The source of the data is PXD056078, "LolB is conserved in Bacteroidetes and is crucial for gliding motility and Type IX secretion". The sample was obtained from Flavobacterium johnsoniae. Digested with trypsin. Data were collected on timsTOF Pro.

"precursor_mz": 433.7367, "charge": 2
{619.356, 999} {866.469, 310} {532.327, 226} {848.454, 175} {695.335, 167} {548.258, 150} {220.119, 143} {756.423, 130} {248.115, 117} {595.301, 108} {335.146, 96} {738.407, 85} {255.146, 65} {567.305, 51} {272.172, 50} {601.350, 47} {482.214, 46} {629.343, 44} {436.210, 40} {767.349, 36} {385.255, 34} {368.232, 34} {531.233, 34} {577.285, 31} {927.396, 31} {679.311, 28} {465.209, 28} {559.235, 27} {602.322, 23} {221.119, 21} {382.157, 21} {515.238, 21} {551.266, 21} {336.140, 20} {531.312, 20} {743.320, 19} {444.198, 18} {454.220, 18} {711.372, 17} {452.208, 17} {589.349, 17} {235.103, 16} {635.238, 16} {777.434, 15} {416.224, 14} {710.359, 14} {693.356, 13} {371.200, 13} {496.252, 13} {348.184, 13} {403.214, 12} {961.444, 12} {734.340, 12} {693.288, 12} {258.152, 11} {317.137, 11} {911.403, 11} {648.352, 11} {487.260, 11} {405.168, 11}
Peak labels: no ion series assigned
Candidates: no confident match